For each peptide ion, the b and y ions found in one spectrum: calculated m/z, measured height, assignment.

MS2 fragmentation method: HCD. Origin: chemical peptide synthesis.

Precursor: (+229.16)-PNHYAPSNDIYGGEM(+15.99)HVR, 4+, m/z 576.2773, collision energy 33
1192.542; 10 (y10)
1077.515; 10 (y9)
964.431; 230 (y8)
812.425; 320 (b5)
801.367; 280 (y7)
781.357; 40 (y14++)
745.838; 140 (y13++)
744.346; 60 (y6)
741.388; 120 (b4)
687.324; 20 (y5)
669.836; 100 (b10++)
653.796; 20 (y11++)
613.294; 1000 (b9++)
578.325; 370 (b3)
558.282; 50 (y4)
555.780; 130 (b8++)
539.261; 20 (y9++)
498.759; 60 (b7++)
497.561; 70 (y13+++)
482.719; 120 (y8++)
455.243; 20 (b6++)
441.266; 120 (b2)
411.246; 60 (y3)
406.716; 350 (b5++)
401.187; 110 (y7++)
372.677; 60 (y6++)
371.198; 260 (b4++)
289.666; 260 (b3++)
279.644; 20 (y4++)
274.187; 40 (y2)
175.119; 100 (y1)

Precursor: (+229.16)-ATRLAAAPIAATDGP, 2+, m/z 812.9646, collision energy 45
1452.837; 30 (b13)
1236.763; 10 (b11)
1223.674; 10 (y13)
1165.725; 50 (b10)
1094.688; 60 (b9)
981.604; 40 (b8)
884.552; 250 (b7)
813.514; 140 (b6)
742.477; 80 (b5)
726.922; 20 (b13++)
671.440; 20 (b4)
669.409; 10 (b12++)
618.885; 70 (b11++)
583.366; 330 (b10++)
558.356; 110 (b3)
547.848; 520 (b9++)
491.306; 1000 (b8++)
442.779; 400 (b7++)
402.255; 70 (b2)
301.207; 100 (b1)
288.119; 50 (y3)
173.092; 710 (y2)
116.071; 630 (y1)

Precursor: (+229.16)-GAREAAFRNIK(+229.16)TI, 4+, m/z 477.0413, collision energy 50
1088.616; 20 (b8)
932.515; 30 (b7)
817.534; 30 (y5)
785.447; 40 (b6)
714.410; 40 (b5)
703.492; 30 (y4)
658.375; 80 (b10++)
643.372; 20 (b4)
631.893; 30 (y9++)
596.374; 40 (y8++)
590.407; 200 (y3)
544.812; 40 (b8++)
487.321; 20 (y6++)
466.761; 200 (b7++)
439.253; 30 (b10+++)
401.558; 50 (b9+++)
393.227; 380 (b6++)
363.544; 120 (b8+++)
358.229; 420 (b2)
357.708; 180 (b5++)
322.190; 200 (b4++)
287.192; 380 (b1)
257.669; 320 (b3++)
233.150; 130 (y2)
132.102; 210 (y1)
120.081; 1000 (Imm-F)

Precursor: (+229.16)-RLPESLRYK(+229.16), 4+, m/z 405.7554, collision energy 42
725.451; 60 (b4)
617.871; 70 (y8++)
561.329; 380 (y7++)
539.339; 610 (y2)
512.803; 280 (y6++)
463.287; 90 (b6++)
448.282; 460 (y5++)
406.745; 380 (b5++)
404.766; 90 (y4++)
386.271; 190 (b1)
376.276; 1000 (y1)
363.229; 360 (b4++)
361.228; 80 (b7+++)
298.708; 70 (b3++)
250.181; 90 (b2++)
193.639; 720 (b1++)

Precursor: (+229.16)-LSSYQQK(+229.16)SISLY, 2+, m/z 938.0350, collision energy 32
1532.816; 190 (y11)
1493.873; 10 (b9)
1445.784; 70 (y10)
1380.789; 20 (b8)
1358.752; 50 (y9)
1293.757; 30 (b7)
1195.688; 90 (y8)
1067.630; 90 (y7)
939.571; 140 (y6)
936.499; 120 (b6)
847.498; 530 (b11++)
808.440; 150 (b5)
790.956; 1000 (b10++)
747.440; 630 (b9++)
690.898; 640 (b8++)
680.382; 90 (b4)
647.382; 270 (b7++)
517.318; 90 (b3)
430.286; 110 (b2)
343.254; 220 (b1)
295.165; 10 (y2)

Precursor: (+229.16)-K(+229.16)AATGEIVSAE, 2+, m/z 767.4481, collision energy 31
1228.767; 70 (b8)
1129.698; 130 (b7)
1016.614; 130 (b6)
830.550; 20 (b4)
729.502; 20 (b3)
693.922; 110 (b10++)
658.403; 590 (b9++)
614.887; 950 (b8++)
587.428; 20 (b1)
565.353; 1000 (b7++)
508.811; 680 (b6++)
444.289; 20 (b5++)
405.198; 30 (y4)
306.130; 50 (y3)
219.098; 70 (y2)
148.060; 90 (y1)

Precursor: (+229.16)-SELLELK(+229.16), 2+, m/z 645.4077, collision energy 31
973.613; 310 (y6)
914.540; 400 (b6)
844.570; 510 (y5)
801.456; 1000 (b5)
731.486; 620 (y4)
672.413; 660 (b4)
618.402; 580 (y3)
559.329; 740 (b3)
489.360; 810 (y2)
446.245; 840 (b2)
376.276; 600 (y1)
317.202; 340 (b1)

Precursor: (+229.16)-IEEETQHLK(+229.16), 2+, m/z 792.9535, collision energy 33
1242.653; 540 (y8)
1209.631; 230 (b8)
1096.547; 450 (b7)
984.568; 170 (y6)
959.488; 560 (b6)
831.430; 200 (b5)
730.382; 230 (b4)
626.419; 510 (y3)
548.777; 150 (b7++)
489.360; 790 (y2)
472.297; 190 (b2)
376.276; 1000 (y1)
343.254; 150 (b1)

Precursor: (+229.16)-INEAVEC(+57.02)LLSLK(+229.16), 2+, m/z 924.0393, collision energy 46
1271.687; 20 (b9)
1158.603; 50 (b8)
1091.633; 20 (y7)
1045.519; 190 (b7)
962.591; 30 (y6)
885.488; 340 (b6)
802.560; 50 (y5)
756.445; 390 (b5)
689.476; 120 (y4)
657.377; 880 (b4)
586.340; 1000 (b3)
576.392; 320 (y3)
489.360; 210 (y2)
457.297; 500 (b2)
376.276; 570 (y1)
343.254; 550 (b1)

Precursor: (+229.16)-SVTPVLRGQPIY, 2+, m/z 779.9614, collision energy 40
1242.720; 100 (y11)
1167.705; 30 (b9)
1143.652; 90 (y10)
1042.604; 330 (y9)
1039.646; 70 (b8)
945.552; 20 (y8)
846.483; 50 (y7)
826.524; 240 (b6)
733.399; 70 (y6)
713.440; 700 (b5)
689.424; 50 (b11++)
632.882; 90 (b10++)
614.371; 30 (b4)
584.356; 110 (b9++)
520.327; 70 (b8++)
517.318; 900 (b3)
491.816; 140 (b7++)
473.279; 120 (y8++)
416.271; 690 (b2)
392.218; 220 (y3)
317.202; 1000 (b1)
295.165; 160 (y2)
182.081; 40 (y1)

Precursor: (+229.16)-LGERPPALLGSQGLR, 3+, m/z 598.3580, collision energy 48
1108.647; 350 (y11)
1063.646; 60 (b8)
1011.595; 250 (y10)
950.562; 30 (b7)
914.542; 130 (y9)
879.525; 40 (b6)
843.505; 190 (y8)
730.421; 340 (y7)
685.419; 60 (b4)
660.896; 90 (b11++)
617.337; 450 (y6)
588.869; 70 (b9++)
560.315; 120 (y5)
554.827; 40 (y11++)
532.327; 320 (b8++)
529.318; 520 (b3)
506.301; 40 (y10++)
475.785; 130 (b7++)
473.283; 70 (y4)
400.276; 360 (b2)
345.224; 100 (y3)
343.254; 450 (b1)
343.213; 50 (b4++)
288.203; 60 (y2)
175.119; 1000 (y1)